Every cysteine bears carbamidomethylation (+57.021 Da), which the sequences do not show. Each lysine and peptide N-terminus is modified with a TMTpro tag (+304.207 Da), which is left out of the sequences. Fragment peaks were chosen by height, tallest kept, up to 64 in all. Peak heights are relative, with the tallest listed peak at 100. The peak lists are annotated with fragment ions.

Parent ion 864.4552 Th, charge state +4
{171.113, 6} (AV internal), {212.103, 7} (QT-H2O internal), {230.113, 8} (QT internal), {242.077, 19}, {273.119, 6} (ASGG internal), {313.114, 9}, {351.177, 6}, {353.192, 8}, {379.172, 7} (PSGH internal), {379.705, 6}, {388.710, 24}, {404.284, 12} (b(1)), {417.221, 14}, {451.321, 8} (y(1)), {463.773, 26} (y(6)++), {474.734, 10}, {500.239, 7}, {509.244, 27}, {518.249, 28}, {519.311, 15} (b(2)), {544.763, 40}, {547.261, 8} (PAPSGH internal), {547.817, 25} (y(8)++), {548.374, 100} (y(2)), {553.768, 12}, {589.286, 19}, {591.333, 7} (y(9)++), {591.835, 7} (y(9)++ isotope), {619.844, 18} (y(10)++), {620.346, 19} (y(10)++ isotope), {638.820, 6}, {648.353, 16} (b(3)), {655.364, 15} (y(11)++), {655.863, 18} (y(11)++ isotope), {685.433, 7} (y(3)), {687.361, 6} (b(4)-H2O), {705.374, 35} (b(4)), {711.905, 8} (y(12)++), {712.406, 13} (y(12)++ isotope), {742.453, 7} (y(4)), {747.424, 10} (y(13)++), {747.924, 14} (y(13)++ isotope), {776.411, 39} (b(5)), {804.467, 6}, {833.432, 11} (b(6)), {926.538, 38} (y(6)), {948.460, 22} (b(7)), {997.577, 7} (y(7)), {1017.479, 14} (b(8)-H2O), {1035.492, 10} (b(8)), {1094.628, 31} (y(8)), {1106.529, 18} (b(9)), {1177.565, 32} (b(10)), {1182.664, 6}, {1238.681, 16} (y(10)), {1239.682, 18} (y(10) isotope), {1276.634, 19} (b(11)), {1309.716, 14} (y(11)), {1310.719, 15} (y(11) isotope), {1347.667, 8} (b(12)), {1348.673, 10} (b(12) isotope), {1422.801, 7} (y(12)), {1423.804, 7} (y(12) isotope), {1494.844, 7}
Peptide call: VDEGAGDSAAVASGGAQTLALAGSPAPSGHPK
P(correct): 99%
Other candidates: none
Chemical formula: C135[13C]14H242N38[15N]4O51
Precursor mass error: -2.0 ppm
Explained intensity: 75%
Bonds covered: 24 of 31
Source protein: Opioid growth factor receptor (OGFR, Q9NZT2)
Protein positions: 461-492
Species: Homo sapiens
Neutral mass: 3453.792 Da
Order taken from the database: S13-L19, P27-S28

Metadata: The sample was prepared from Homo sapiens. Cleavage enzyme: trypsin. Precursor fragmentation: HCD.